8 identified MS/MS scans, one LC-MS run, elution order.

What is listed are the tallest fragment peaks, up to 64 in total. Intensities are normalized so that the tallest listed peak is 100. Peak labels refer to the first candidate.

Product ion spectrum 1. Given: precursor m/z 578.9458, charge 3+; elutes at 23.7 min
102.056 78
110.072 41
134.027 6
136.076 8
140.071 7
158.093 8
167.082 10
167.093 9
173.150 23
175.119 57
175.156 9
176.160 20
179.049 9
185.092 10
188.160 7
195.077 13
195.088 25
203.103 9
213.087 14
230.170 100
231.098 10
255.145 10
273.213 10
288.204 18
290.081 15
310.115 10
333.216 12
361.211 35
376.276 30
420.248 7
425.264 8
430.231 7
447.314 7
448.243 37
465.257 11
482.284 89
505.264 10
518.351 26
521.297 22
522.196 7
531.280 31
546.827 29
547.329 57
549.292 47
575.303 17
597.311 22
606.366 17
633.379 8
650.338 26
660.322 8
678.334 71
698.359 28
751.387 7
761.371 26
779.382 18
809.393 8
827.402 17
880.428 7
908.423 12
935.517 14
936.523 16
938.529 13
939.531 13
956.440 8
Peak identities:
immonium E 102.056
immonium H 110.072
y1-NH3 158.093
int(GH-CO) 167.093
y1 175.119
int(GH) 195.088
int(TE-CO) 203.103
int(TE-H2O) 213.087
tag ion 230.170
int(TE) 231.098
y2 288.204
int(DGH) 310.115
a1 333.216
b1 361.211
a2 420.248
y3 425.264
b2-H2O 430.231
b2 448.243
y4-NH3 465.257
y4 482.284
a3 521.297
b3-H2O 531.280
b3 549.292
y5 597.311
a4 650.338
b4-H2O 660.322
b4 678.334
y6 698.359
a5 751.387
b5-H2O 761.371
b5 779.382
y7-H2O 809.393
y7 827.402
a6 880.428
b6 908.423
y8 956.440
Peptide: [TMT6plex]-MSTETEETDGHLR (99%)
Elemental formula: C67[13C]4H116N19[15N]O28S
Monoisotopic mass: 1733.8093 Da
Bonds covered: 12 of 12
Observed mass: 1733.816 Da

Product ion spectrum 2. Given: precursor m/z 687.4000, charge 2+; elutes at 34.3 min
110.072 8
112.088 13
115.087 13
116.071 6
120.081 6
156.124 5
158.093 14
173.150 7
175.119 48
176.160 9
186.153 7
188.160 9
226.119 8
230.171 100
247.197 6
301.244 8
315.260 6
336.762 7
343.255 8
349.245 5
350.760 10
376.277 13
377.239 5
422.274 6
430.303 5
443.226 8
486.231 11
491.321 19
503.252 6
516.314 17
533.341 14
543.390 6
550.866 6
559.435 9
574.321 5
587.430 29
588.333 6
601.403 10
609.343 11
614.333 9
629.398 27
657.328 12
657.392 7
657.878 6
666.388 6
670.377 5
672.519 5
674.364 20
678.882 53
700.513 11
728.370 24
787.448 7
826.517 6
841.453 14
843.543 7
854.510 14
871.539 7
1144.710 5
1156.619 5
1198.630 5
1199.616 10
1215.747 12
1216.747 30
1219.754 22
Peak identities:
immonium R-NH3 112.088
immonium F 120.081
y1-NH3 158.093
y1 175.119
tag ion 230.171
a1 349.245
b1 377.239
y5-NH3 486.231
b2-NH3 516.314
b2 533.341
b3-NH3 629.398
precursor-NH3++ 678.882
y7 728.370
y8 841.453
a5 843.543
b5-NH3 854.510
b5 871.539
Peptide: [TMT6plex]-FRLPQPSSGR (99%)
Elemental formula: C58[13C]4H101N18[15N]O16
Monoisotopic mass: 1372.7778 Da
Bonds covered: 5 of 9
Observed mass: 1372.785 Da

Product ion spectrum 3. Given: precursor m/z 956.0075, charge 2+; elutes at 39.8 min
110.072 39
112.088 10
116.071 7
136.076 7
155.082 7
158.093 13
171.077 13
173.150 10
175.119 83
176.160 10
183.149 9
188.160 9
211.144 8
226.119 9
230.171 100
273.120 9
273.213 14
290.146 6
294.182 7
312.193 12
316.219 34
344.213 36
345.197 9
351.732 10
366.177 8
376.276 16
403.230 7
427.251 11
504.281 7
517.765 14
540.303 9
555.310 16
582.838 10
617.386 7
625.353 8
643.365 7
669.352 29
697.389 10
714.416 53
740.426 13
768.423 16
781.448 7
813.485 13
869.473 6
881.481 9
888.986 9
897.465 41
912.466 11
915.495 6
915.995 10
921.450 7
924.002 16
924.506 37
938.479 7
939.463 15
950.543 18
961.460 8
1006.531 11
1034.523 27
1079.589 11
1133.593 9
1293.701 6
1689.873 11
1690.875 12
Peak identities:
immonium H 110.072
immonium R-NH3 112.088
y1-NH3 158.093
y1 175.119
tag ion 230.171
y2-NH3 273.120
y2 290.146
int(PLT-H2O) 294.182
int(PLT) 312.193
a1 316.219
b1 344.213
int(VEH) 366.177
y3 403.230
b2-CH4SO 427.251
y4 504.281
int(PLTLD) 540.303
b3-CH4SO 555.310
b4-CH4SO 669.352
y6-NH3 697.389
y6 714.416
b5-CH4SO 768.423
y7 813.485
b6-CH4SO 897.465
precursor-CH4SO++ 924.002
y8 950.543
b6 961.460
b7-CH4SO 1034.523
y9 1079.589
b8-CH4SO 1133.593
Peptide: [TMT6plex]-NM[Oxidation]QNVEHVPLTLDR (99%)
Elemental formula: C78[13C]4H136N23[15N]O26S
Monoisotopic mass: 1909.9883 Da
Bonds covered: 9 of 13
Observed mass: 1910.000 Da

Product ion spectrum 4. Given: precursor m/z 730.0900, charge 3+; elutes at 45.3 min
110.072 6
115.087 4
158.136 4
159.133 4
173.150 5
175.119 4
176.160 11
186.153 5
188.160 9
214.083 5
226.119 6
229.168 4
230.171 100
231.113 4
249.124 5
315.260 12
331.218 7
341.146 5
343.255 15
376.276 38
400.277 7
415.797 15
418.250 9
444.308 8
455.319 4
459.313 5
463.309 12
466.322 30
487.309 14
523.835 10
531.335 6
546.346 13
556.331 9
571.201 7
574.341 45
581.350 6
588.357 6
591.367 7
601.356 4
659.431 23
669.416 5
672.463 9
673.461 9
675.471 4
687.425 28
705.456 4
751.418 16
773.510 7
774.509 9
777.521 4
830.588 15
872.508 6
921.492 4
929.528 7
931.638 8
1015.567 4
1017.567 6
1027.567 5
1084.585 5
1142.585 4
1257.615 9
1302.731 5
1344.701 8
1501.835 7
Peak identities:
int(PQ) 226.119
tag ion 230.171
a1 315.260
int(PQD) 341.146
b1 343.255
y1 376.276
b2 400.277
y3++ 415.797
int(PK[TMT6plex]) 455.319
a3 459.313
y4++ 466.322
b3 487.309
y5++ 523.835
a4 546.346
b4-H2O 556.331
int(PQDDD) 571.201
b4 574.341
y6++ 581.350
a5 659.431
b5-H2O 669.416
b5 687.425
y9++ 751.418
y3 830.588
y4 931.638
b8 1027.567
b9 1142.585
b10 1257.615
y9 1501.835
Peptide: [TMT6plex]-LGSSLPQDDDTPK[TMT6plex]K[TMT6plex] (99%)
Elemental formula: C87[13C]12H165N20[15N]3O31
Monoisotopic mass: 2187.2355 Da
Bonds covered: 10 of 13
Observed mass: 2187.248 Da

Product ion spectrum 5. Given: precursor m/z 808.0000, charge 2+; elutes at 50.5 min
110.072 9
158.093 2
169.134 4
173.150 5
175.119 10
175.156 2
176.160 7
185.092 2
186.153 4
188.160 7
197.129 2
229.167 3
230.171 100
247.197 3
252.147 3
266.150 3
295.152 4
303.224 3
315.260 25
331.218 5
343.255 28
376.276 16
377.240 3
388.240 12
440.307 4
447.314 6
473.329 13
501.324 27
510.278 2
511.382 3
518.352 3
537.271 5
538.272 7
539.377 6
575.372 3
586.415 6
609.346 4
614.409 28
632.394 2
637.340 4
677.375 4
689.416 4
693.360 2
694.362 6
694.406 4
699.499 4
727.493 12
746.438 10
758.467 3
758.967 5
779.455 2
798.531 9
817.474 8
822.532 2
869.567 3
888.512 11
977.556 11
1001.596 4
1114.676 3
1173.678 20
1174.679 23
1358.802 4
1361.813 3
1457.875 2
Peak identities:
tag ion 230.171
a1 303.224
b1 331.218
y1 376.276
b2 388.240
y2 447.314
a3 473.329
b3 501.324
y3 518.352
y4 575.372
a4 586.415
b4 614.409
y5 632.394
y6 689.416
a5 699.499
b5 727.493
y7 746.438
b6 798.531
y8 817.474
b7 869.567
y9 888.512
y10 1001.596
y11 1114.676
Peptide: [TMT6plex]-TGLLIAAGGGGAAK[TMT6plex] (90%)
Elemental formula: C66[13C]8H129N17[15N]2O20
Monoisotopic mass: 1613.9870 Da
Bonds covered: 13 of 13
Observed mass: 1613.985 Da

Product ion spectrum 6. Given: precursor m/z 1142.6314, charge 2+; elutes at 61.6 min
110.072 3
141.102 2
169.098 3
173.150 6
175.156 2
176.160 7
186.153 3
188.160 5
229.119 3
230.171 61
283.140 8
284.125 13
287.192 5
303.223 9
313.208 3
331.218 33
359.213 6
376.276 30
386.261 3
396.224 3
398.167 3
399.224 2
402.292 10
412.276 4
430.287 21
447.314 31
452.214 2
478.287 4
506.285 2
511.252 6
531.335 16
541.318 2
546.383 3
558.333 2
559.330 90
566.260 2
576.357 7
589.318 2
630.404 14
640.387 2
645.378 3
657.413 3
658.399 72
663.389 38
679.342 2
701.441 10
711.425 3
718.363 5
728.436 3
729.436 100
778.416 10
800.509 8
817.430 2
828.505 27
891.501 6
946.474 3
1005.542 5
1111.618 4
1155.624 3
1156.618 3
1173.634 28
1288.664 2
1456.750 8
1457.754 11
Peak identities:
int(PA-CO) 141.102
int(PA) 169.098
int(VE) 229.119
tag ion 230.171
int(PAN) 283.140
int(PAD) 284.125
a1 303.223
b1 331.218
y1 376.276
int(PANL) 396.224
int(DPAN) 398.167
int(VEVA) 399.224
a2 402.292
b2-H2O 412.276
b2 430.287
y2 447.314
int(PADPA) 452.214
int(PANLD) 511.252
a3 531.335
b3-H2O 541.318
b3 559.330
int(PADPAN) 566.260
y3 576.357
a4 630.404
b4-H2O 640.387
y4-H2O 645.378
b4 658.399
y4 663.389
a5 701.441
b5-H2O 711.425
b5 729.436
y5 778.416
a6 800.509
b6 828.505
y6 891.501
y7 1005.542
b9 1111.618
y9-H2O 1155.624
y9-H2O 13C 1156.618
y9 1173.634
y10 1288.664
y12 1456.750
y12 13C 1457.754
Peptide: [TMT6plex]-TVEVAVPADPANLDSEAK[TMT6plex] (99%)
Elemental formula: C94[13C]8H168N22[15N]2O34
Monoisotopic mass: 2283.2364 Da
Bonds covered: 15 of 17
Observed mass: 2283.248 Da

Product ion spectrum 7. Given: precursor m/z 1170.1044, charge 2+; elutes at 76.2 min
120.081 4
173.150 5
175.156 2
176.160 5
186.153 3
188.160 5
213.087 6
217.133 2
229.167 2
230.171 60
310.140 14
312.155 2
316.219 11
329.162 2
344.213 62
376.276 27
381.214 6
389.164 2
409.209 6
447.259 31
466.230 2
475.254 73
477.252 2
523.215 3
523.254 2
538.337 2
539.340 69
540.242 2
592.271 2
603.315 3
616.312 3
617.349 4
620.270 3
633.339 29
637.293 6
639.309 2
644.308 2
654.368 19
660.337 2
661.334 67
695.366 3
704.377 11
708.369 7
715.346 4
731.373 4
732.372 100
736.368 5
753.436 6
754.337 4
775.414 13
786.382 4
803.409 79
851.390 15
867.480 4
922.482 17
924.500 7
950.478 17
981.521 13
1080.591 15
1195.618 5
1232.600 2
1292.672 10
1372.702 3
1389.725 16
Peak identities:
immonium F 120.081
int(PD) 213.087
tag ion 230.171
int(PPD) 310.140
int(PDV) 312.155
a1 316.219
int(WAA) 329.162
b1 344.213
y1 376.276
int(MWA) 389.164
int(PPDV) 409.209
a2 447.259
int(PPDVG) 466.230
b2 475.254
int(PPDVGG) 523.254
y2 539.340
int(PDVGGN) 540.242
a3 633.339
b3-NH3 644.308
y3 654.368
b3 661.334
y11++ 695.366
a4 704.377
b4-NH3 715.346
b4 732.372
y4 753.436
a5 775.414
b5-NH3 786.382
b5 803.409
y5 867.480
a6 922.482
y6 924.500
b6 950.478
y7 981.521
y8 1080.591
y9 1195.618
y10 1292.672
y11-NH3 1372.702
y11 1389.725
Peptide: [TMT6plex]-NMWAAFPPDVGGNVDYK[TMT6plex] (99%)
Elemental formula: C102[13C]8H161N23[15N]2O29S
Monoisotopic mass: 2338.1822 Da
Bonds covered: 16 of 16
Observed mass: 2338.194 Da

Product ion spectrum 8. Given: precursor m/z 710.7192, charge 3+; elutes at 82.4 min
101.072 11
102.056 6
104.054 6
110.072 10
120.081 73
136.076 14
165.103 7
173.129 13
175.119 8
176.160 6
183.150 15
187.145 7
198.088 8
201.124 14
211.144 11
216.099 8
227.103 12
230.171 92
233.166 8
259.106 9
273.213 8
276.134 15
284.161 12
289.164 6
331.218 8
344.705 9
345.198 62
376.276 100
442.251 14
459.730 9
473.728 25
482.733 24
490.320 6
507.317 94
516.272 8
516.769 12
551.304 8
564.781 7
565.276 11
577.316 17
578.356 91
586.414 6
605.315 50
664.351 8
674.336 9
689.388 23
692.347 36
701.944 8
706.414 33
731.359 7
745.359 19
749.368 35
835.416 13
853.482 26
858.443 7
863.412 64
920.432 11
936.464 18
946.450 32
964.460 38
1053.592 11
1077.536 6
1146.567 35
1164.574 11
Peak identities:
immonium Q 101.072
immonium M 104.054
immonium F 120.081
immonium Y 136.076
int(IS-CO) 173.129
int(NT-H2O) 198.088
int(IS) 201.124
int(NT) 216.099
tag ion 230.171
int(SGN) 259.106
int(FQ) 276.134
b1 345.198
y1 376.276
b2 442.251
y2 507.317
a3 577.316
y3 578.356
b3 605.315
a4 664.351
b4-H2O 674.336
y4-NH3 689.388
b4 692.347
y4 706.414
b5-H2O 731.359
b5 749.368
a6 835.416
y5 853.482
b6 863.412
a7 936.464
b7-H2O 946.450
b7 964.460
y7 1053.592
b8 1077.536
b9-H2O 1146.567
b9 1164.574
Peptide: [TMT6plex]-DPYSGNTISLFQAMK[TMT6plex] (99%)
Elemental formula: C90[13C]8H154N20[15N]2O28S
Monoisotopic mass: 2129.1233 Da
Bonds covered: 14 of 14
Observed mass: 2129.136 Da

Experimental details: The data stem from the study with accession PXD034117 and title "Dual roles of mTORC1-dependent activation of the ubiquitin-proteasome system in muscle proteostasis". Sample organism: Mus musculus. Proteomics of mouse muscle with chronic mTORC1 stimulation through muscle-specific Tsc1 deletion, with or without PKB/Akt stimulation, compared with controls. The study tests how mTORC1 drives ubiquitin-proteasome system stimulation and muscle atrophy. Experimental condition: material: skeletal muscle. The protein sample was treated with trypsin for digestion. Acquisition instrument: Q Exactive HF.